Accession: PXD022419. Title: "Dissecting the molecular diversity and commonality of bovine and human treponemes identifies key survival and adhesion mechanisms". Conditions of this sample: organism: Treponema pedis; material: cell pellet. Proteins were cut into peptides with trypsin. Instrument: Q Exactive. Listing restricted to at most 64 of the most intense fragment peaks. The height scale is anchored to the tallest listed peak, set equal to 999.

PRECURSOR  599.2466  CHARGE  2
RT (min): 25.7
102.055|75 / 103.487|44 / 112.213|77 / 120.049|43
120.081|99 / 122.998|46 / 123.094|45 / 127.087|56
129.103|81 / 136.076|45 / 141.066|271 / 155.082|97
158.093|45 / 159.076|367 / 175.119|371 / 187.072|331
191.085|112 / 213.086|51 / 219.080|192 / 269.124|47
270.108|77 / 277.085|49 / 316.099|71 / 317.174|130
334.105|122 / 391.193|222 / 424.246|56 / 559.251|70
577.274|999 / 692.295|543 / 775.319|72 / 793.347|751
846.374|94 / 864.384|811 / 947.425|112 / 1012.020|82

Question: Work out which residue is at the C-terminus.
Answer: R, that is, arginine.

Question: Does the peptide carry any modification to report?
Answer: Yes, it has oxidation on M3.

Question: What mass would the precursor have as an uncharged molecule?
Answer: 1196.479 Da, where the mass equals 2 times (m/z − 1.00728).

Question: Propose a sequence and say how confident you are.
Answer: GEM(+15.99)ATDWSER, 99%

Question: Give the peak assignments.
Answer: imm. E = 102.055, y1-NH3 = 158.093, a2 = 159.076, y1 = 175.119, b2 = 187.072, internal M(+15.99)A-CO = 191.085, internal M(+15.99)A = 219.080, b3-CH4SO = 270.108, internal EM(+15.99) = 277.085, b3-H2O = 316.099, b3 = 334.105, y3 = 391.193, y4 = 577.274, y5 = 692.295, y6 = 793.347, y7-H2O = 846.374, y7 = 864.384, y8-CH4SO = 947.425

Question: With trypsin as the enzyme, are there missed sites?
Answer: No site was missed.